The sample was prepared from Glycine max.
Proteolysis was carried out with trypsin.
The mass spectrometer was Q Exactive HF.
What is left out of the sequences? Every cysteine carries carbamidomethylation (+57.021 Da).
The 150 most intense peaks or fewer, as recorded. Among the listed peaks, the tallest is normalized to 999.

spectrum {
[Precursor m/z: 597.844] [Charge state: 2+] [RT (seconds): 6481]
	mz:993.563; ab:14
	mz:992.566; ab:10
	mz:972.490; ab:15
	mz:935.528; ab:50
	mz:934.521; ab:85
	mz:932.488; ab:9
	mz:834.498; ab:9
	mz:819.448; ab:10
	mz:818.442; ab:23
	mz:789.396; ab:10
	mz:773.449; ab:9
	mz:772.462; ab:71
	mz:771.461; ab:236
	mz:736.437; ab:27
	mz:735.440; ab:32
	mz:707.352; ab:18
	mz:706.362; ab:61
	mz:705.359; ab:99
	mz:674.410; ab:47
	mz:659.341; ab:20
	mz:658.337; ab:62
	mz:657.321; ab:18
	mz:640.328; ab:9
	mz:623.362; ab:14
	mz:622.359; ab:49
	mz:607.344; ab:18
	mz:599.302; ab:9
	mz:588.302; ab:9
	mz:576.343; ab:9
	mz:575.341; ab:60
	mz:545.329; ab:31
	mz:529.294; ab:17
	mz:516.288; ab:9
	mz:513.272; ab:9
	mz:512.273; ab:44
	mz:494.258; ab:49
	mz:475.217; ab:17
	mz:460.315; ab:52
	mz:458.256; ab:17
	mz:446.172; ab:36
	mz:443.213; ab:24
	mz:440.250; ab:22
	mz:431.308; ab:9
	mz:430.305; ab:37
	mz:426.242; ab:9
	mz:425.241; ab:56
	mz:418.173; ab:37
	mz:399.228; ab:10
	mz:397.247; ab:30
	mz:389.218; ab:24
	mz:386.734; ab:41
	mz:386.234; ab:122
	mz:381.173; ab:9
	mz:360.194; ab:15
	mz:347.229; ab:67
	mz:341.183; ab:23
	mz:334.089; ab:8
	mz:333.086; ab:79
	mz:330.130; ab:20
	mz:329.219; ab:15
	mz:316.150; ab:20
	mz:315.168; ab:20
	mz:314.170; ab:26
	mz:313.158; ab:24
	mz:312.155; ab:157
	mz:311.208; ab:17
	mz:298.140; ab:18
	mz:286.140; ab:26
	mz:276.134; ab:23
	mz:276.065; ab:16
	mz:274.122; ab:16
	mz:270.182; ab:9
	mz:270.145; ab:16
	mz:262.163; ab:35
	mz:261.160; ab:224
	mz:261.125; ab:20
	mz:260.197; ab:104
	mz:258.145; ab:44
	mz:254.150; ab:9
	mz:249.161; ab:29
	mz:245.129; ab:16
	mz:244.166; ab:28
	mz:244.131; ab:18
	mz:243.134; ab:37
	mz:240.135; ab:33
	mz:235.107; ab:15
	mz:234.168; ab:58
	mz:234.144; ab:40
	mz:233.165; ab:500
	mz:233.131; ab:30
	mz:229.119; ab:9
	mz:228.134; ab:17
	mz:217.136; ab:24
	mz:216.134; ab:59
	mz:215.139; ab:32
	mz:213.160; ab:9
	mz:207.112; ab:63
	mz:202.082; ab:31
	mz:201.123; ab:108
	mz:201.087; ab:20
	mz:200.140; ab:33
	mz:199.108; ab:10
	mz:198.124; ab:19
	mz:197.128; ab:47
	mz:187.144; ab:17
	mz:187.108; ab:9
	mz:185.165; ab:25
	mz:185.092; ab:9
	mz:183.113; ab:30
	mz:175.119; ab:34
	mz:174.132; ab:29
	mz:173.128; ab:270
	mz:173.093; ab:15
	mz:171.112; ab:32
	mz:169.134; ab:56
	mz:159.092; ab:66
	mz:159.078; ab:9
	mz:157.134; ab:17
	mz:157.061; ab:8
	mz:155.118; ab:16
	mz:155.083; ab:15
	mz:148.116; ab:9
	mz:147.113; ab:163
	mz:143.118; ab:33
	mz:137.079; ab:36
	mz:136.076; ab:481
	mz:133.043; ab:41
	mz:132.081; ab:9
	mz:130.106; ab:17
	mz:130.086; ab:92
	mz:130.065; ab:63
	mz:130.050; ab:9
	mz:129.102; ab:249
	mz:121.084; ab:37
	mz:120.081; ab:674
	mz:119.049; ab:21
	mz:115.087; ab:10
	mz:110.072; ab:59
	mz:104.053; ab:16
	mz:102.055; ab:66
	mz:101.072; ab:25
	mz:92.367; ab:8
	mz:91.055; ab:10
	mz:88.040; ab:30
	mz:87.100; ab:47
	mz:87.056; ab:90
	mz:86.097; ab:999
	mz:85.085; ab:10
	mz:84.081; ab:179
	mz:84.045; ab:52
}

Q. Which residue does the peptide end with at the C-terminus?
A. K, lysine.

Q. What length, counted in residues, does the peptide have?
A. Length: 10 residues.

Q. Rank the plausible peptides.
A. FLYPVDLSIK
Match confidence: 0.99

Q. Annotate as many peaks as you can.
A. L/I immonium 86.097, F immonium 120.081, a2 233.165, Y immonium 136.076, LS-CO internal 173.128, y1-H2O 129.102, y7 771.461, b2 261.160, K-NH3 immonium 84.081, y1 147.113, PVD internal 312.155, y7^2 386.234, LS internal 201.123, y2 260.197, y1-NH3 130.086, y8 934.521, y7 13C 772.462, y3 347.229, y5 575.341, a2 13C 234.168, PV-CO internal 169.134, PVDL internal 425.241, y4 460.315, y8 13C 935.528, L/I immonium 13C 87.100, PV internal 197.128, y6 674.410, PVDLS internal 512.273, y7^2 13C 386.734, F immonium 13C 121.084, Y immonium 13C 137.079, b2 13C 262.163, LS-H2O internal 183.113, D immonium 88.040, LS-CO internal 13C 174.132, PVD internal 13C 313.158, DLS internal 316.150, YP internal 261.125, DLS-H2O internal 298.140, YPVD internal 475.217, y3-H2O 329.219, YPV internal 360.194, K-NH3 immonium 13C 85.085, y5 13C 576.343, DL internal 229.119, PVDL internal 13C 426.242, PVDLS internal 13C 513.272, y1 13C 148.116
Probably mixed in: SKIEAELSNICDGILK [z=3] - b2 216.134, y4 430.305, b5 529.294, y5 545.329, b6 658.337, y6 705.359, y7 818.442, y8 932.488